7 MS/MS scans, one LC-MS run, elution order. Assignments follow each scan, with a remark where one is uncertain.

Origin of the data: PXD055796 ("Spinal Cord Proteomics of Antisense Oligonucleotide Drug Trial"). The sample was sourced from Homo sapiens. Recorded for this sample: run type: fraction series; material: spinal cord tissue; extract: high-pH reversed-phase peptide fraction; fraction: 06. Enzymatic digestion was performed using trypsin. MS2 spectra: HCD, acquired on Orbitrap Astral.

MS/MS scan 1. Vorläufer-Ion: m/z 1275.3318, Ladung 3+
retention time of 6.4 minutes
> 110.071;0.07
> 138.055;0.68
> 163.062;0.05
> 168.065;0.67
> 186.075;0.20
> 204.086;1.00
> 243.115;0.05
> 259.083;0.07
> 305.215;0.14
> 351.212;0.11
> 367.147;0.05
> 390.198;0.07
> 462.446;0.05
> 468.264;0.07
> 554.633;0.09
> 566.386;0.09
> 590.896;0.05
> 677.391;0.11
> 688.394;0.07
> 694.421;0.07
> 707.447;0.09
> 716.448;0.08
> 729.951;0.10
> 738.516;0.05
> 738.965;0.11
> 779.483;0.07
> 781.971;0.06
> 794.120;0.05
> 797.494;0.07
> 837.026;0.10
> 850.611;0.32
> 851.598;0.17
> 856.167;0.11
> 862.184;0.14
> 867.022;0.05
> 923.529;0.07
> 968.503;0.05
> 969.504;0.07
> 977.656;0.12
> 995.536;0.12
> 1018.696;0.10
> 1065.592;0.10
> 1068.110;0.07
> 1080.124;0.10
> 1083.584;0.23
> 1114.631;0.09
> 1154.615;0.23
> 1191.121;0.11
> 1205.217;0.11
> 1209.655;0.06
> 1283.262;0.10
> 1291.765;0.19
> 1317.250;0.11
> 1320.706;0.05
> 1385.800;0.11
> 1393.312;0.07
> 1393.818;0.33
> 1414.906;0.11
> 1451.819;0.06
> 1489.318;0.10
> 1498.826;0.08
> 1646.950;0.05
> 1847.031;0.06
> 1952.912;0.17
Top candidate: (tmtpro)-K(tmtpro)IPAINQTITEANEK(tmtpro) carrying about 1241 Da of N-glycan of unsettled composition, probability 0.90
Assigned peaks: y_6+ 995.536, y_8+ 1209.655, y_14++ 923.529, b_2+ 850.611, b_4+ 1018.696, b_5++ 566.386, y_3-NH3+ 677.391, y_9-NH3+ 1320.706, HexNAc fragment 138.055, HexNAc-2H2O 168.065, HexNAc-H2O 186.075, HexNAc 204.086, Y0++ 1291.765, Y1++ 1393.312, tag ion 305.215

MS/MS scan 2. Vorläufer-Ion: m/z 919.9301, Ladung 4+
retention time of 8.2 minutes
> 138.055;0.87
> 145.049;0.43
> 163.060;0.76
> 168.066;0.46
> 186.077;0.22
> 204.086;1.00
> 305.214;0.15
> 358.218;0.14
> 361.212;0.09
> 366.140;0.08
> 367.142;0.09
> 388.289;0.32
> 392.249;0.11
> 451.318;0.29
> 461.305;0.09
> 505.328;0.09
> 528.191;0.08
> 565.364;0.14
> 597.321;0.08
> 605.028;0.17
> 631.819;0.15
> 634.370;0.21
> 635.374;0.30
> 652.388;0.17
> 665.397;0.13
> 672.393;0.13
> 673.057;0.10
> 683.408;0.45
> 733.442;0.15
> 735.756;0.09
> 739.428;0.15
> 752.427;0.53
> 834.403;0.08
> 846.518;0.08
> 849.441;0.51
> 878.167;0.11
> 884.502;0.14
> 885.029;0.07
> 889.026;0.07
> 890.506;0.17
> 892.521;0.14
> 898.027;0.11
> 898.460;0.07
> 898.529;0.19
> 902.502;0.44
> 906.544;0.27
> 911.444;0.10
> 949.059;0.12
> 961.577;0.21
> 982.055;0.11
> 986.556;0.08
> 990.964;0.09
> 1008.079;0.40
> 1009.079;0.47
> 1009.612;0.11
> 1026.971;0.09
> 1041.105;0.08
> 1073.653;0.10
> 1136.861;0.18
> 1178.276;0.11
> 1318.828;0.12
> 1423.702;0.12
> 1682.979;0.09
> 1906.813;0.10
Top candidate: (tmtpro)-SLEVLN(HexNAc2Hex9)LSSNK(tmtpro), probability 0.90
Assigned peaks: y_1+ 451.318, y_2+ 565.364, y_3+ 652.388, y_4+ 739.428, b_1+ 392.249, b_2+ 505.328, b_3+ 634.370, b_4+ 733.442, b_5+ 846.518, b_7+ 1073.653, y_3-NH3+ 635.374, y_4-H2O++ 361.212, HexNAc fragment 138.055, HexNAc-2H2O 168.066, HexNAc-H2O 186.077, HexNAc 204.086, HexHexNAc 366.140, Hex2HexNAc 528.191, Y1+++ 672.393, Y0++ 906.544, Y1++ 1008.079, tag ion 305.214

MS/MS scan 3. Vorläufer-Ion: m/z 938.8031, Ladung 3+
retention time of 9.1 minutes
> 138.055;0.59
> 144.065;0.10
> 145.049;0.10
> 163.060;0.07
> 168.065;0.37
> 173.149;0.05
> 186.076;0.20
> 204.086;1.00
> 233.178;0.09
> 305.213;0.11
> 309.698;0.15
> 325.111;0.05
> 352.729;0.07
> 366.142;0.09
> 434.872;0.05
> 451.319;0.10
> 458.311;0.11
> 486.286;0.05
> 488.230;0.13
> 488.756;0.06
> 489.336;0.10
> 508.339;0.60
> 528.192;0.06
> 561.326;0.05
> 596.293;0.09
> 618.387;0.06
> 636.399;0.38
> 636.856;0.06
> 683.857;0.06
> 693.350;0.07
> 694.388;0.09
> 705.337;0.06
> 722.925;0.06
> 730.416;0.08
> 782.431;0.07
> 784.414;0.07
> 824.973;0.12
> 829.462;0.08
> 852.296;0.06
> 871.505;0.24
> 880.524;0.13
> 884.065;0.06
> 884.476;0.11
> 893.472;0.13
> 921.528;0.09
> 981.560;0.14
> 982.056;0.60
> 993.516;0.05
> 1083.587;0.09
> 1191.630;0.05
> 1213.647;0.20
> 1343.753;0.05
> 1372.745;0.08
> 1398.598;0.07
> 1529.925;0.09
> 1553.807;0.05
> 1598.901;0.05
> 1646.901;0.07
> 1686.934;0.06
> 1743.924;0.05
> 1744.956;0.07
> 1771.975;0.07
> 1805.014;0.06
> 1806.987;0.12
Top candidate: no confident match

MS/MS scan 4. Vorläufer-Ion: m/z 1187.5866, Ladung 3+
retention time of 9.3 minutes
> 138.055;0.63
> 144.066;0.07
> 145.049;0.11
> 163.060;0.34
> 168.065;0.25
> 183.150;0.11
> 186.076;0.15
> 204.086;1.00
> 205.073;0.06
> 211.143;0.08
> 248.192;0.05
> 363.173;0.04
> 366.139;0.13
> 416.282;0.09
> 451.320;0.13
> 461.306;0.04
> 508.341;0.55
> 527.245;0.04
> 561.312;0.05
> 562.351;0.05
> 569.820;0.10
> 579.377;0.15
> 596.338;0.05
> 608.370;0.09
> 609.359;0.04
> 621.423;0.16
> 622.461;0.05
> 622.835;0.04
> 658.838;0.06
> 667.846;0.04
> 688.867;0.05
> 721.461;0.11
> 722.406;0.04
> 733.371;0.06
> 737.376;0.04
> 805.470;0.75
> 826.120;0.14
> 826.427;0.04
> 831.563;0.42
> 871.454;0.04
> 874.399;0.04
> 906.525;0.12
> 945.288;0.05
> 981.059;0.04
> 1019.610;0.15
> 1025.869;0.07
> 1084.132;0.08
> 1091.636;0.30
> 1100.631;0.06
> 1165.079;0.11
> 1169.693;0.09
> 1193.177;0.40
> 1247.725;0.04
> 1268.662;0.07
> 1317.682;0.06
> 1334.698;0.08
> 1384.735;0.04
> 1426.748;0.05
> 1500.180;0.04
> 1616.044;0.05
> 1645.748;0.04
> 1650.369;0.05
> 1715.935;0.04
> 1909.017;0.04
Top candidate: (tmtpro)-GVFITN(HexNAc2Hex6)ETGQPLIGK(tmtpro), probability 0.90
Assigned peaks: y_1+ 451.320, y_2+ 508.341, y_3+ 621.423, y_5+ 831.563, y_5++ 416.282, b_2+ 461.306, b_3+ 608.370, b_4+ 721.461, b_10-NH3+ 1334.698, HexNAc fragment 138.055, HexNAc fragment 144.066, HexNAc-2H2O 168.065, HexNAc-H2O 186.076, HexNAc 204.086, HexHexNAc 366.139, Y0++ 1091.636, Y1++ 1193.177, PL-CO internal 183.150, PL internal 211.143

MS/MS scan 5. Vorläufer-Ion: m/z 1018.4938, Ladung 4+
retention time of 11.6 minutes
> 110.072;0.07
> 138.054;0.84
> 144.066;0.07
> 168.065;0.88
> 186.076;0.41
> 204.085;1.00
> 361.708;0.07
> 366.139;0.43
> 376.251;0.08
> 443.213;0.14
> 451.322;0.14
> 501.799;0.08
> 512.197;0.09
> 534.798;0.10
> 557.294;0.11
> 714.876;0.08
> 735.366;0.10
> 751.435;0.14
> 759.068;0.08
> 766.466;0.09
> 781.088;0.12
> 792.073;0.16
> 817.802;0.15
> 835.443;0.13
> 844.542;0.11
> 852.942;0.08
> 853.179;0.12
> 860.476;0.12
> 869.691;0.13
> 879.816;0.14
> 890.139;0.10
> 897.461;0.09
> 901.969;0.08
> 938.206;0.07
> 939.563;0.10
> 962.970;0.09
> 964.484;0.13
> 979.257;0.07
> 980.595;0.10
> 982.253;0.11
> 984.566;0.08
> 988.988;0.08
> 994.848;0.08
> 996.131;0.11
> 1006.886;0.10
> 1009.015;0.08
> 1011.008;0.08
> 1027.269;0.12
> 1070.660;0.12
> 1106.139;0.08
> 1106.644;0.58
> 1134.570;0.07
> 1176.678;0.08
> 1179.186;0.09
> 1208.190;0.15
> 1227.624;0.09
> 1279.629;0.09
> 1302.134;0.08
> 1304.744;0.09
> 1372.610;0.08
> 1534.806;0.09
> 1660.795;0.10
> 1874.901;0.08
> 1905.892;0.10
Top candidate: (tmtpro)-VDIIVANLTVTDK(tmtpro) plus an N-glycan near 2061 Da; its composition is open, taking the precursor as the M+1 isotope peak, probability 0.90
Assigned peaks: y_1+ 451.322, y_4+ 766.466, y_6+ 980.595, b_5+ 844.542, HexNAc fragment 138.054, HexNAc fragment 144.066, HexNAc-2H2O 168.065, HexNAc-H2O 186.076, HexNAc 204.085, HexHexNAc 366.139, HexHexNAcFuc 512.197, Y1++ 1106.644, Y2++ 1208.190

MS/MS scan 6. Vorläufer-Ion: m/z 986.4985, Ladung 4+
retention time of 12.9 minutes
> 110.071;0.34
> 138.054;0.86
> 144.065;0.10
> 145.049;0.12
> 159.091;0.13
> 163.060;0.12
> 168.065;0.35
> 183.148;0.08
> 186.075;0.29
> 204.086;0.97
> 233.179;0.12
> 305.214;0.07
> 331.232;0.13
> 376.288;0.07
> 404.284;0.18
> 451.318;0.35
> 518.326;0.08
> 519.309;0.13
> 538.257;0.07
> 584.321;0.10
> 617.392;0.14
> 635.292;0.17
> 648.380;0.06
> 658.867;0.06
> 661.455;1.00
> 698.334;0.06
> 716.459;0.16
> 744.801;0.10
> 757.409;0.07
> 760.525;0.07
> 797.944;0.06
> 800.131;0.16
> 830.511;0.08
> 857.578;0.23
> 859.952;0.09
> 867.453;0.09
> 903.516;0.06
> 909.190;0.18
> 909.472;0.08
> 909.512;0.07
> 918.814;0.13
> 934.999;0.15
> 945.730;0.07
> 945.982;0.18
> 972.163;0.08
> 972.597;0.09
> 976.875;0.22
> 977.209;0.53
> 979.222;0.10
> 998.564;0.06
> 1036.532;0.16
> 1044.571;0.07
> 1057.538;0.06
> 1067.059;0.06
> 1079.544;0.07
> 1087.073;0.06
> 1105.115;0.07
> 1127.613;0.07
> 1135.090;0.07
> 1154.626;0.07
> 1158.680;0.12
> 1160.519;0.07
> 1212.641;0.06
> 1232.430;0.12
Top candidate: (tmtpro)-VNVVN(HexNAc2Hex5)STLAEVHWDPVPLK(tmtpro) at M+1, probability 0.90
Assigned peaks: y_1+ 451.318, y_3+ 661.455, y_3++ 331.232, y_4+ 760.525, y_5+ 857.578, y_6+ 972.597, y_7+ 1158.680, y_8++ 648.380, y_11++ 797.944, b_1+ 404.284, b_2+ 518.326, b_3+ 617.392, b_4+ 716.459, b_5+ 830.511, b_14++ 934.999, a_1+ 376.288, HexNAc fragment 138.054, HexNAc fragment 144.065, HexNAc-2H2O 168.065, HexNAc-H2O 186.075, HexNAc 204.086, Y0+++ 909.190, Y1+++ 976.875, Y2+++ 1044.571, imm H 110.071, imm W 159.091, tag ion 305.214, Y1+++ iso1 977.209

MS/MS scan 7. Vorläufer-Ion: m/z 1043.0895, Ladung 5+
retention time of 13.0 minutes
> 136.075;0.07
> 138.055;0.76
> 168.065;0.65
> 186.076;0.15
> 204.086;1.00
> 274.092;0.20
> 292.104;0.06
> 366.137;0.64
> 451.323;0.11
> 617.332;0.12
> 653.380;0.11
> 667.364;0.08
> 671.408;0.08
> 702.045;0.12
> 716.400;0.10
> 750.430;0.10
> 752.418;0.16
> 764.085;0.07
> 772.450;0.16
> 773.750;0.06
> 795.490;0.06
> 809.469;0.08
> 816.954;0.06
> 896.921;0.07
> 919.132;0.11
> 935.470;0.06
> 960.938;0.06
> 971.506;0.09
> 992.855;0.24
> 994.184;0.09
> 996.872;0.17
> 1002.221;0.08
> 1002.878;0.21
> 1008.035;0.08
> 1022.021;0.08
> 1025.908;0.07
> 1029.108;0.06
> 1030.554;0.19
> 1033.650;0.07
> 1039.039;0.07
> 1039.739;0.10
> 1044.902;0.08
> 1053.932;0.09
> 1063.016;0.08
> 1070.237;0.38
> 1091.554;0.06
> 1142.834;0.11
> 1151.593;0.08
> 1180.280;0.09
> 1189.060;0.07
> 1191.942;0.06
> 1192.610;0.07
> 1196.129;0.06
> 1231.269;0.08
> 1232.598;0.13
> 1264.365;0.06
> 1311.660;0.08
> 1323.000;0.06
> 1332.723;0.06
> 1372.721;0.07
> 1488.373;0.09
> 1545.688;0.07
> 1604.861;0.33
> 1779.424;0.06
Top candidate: unknown